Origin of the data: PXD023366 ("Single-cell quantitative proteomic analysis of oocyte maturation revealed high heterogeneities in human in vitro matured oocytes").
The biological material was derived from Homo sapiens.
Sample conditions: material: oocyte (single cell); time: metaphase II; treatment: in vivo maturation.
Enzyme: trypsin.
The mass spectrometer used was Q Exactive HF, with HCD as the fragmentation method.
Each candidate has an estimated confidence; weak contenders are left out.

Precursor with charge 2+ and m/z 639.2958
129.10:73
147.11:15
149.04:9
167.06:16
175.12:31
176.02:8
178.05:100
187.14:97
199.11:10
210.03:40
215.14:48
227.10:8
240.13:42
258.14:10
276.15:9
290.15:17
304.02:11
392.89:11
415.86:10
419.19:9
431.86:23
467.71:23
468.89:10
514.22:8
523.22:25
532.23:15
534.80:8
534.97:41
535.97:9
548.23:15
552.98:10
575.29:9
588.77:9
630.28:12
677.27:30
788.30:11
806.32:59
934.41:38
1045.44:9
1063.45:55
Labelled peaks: 175.12 [y1], 290.15 [y2], 419.19 [y3], 548.23 [y4], 677.27 [y5], 806.32 [y6], 934.41 [y7], 467.71 [y7++], 1063.45 [y8], 532.23 [y8++], 588.77 [y9++], 215.14 [b2], 788.30 [y6-H2O], 1045.44 [y8-H2O], 523.22 [y8-H2O++], 187.14 [a2], 630.28 [parent-H2O++], 240.13 [int(EK-H2O)], 258.14 [int(EK)]
Possible sequences:
1. TLEKEEEEDR | very high
PTMs: none; Molecular formula: C51H84N14O24; Precursor mass error: -1.0 ppm; Bonds covered: 9 of 9; Organism: Homo sapiens; Observed mass: 1276.577 Da; Cleavage: one end was not made by the enzyme; Residues whose order the peaks leave open: none